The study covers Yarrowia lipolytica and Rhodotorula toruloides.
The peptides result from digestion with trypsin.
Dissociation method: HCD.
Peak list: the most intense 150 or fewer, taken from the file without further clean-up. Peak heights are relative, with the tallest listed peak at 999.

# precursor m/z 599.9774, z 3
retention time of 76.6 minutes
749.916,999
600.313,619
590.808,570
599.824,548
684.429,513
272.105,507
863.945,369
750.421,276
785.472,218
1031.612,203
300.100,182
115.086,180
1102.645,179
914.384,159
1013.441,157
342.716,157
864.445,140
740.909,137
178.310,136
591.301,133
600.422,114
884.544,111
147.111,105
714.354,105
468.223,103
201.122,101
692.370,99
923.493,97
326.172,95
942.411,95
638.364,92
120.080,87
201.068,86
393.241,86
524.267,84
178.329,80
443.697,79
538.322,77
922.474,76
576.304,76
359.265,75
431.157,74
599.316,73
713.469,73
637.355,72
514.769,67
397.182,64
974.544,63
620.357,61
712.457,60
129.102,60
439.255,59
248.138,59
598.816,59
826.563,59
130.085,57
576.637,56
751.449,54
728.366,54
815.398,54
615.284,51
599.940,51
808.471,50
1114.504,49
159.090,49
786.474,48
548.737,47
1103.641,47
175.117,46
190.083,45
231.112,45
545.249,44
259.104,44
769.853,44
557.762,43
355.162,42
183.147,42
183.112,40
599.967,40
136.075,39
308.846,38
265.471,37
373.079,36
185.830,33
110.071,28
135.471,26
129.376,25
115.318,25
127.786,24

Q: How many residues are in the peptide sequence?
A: 16 residues in total.

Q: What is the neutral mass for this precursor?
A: 1796.910 Da = 3 × (m/z − 1.00728).

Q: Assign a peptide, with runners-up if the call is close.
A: AC[Nethylmaleimide]GTTHAFVTPLDLVK
ID confidence: almost certain, 99%
Alternative assignments: -

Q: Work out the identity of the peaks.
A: H immonium = 110.071, F immonium = 120.080, y(1)-H2O = 129.102, y(1)-NH3 = 130.085, y(1) = 147.111, int. VT-H2O = 183.112, int. VT = 201.122, a(2) = 272.105, b(2) = 300.100, int. PLD = 326.172, y(6) 2+ = 342.716, y(3) = 359.265, y(7) 2+ = 393.241, int. GTTH = 397.182, int. PLDL = 439.255, int. PLDLV = 538.322, y(11) 2+ = 620.357, y(6) = 684.429, y(14)-H2O 2+ = 740.909, y(14) 2+ = 749.916, y(14) 2+ 13C = 750.421, y(7) = 785.472, y(7) 13C = 786.474, y(15) 2+ = 863.945, y(15) 2+ 13C = 864.445, y(8) = 884.544, b(8) = 914.384, b(9) = 1013.441, y(9) = 1031.612, y(10) = 1102.645, y(10) 13C = 1103.641, b(10) = 1114.504

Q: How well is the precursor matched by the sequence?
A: We calculate m/z 599.9783, so the error is -1.5 ppm.

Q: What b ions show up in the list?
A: b2, b8, b9 and b10.

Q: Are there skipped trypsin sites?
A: None present.